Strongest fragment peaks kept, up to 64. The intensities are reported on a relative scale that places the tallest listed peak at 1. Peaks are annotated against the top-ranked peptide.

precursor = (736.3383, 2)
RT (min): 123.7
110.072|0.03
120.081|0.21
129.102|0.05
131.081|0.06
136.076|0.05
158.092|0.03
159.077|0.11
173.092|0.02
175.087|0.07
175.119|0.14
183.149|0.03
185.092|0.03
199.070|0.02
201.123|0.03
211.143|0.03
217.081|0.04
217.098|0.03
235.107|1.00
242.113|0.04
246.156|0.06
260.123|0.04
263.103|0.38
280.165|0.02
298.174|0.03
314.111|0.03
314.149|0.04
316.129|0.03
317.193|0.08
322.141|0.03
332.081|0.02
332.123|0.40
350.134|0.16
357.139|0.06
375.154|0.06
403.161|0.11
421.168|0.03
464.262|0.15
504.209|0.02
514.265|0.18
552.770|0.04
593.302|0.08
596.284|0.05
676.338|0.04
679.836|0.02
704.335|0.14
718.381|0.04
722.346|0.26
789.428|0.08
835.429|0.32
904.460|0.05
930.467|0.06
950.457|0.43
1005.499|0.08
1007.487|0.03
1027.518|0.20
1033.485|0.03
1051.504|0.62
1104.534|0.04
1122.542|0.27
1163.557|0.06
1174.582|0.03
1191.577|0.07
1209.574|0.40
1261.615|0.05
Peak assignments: 120.081 = Imm-F | 131.081 = internal SA-28 | 158.092 = y1-17 | 159.077 = internal SA | 173.092 = internal AT | 175.119 = y1 | 199.070 = internal TD-18 | 217.081 = internal TD | 235.107 = a2 | 242.113 = internal SAT-18 | 246.156 = y2 | 260.123 = internal SAT | 263.103 = b2 | 317.193 = y3 | 322.141 = a3 | 332.123 = b3-18 | 350.134 = b3 | 403.161 = b4-18 | 421.168 = b4 | 464.262 = y4 | 504.209 = b5-18 | 552.770 = y10-18^2 | 593.302 = y5 | 596.284 = y11-18^2 | 704.335 = y6-18 | 722.346 = y6 | 835.429 = y7 | 950.457 = y8 | 1033.485 = y9-18 | 1051.504 = y9 | 1104.534 = y10-18 | 1122.542 = y10 | 1209.574 = y11
Proposed peptide: DFSATDLT[+27.9949]EFAAR
Certainty: 0.90
Modified residues: formylation on T8
Calculated mass: 1470.6627 Da
Bond coverage: 11 of 12
Protein match: 3-ketoacyl-CoA thiolase, mitochondrial (Acaa2, Q8BWT1)
Precursor neutral mass: 1470.662 Da

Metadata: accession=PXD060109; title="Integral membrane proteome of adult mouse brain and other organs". The sample analysed here came from Mus musculus. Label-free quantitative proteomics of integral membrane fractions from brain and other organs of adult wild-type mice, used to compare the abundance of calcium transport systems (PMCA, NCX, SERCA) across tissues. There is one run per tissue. Sample details: genotype: wild type; material: heart; extract: integral membrane fraction (carbonate-extracted); time: adult. Enzyme: trypsin.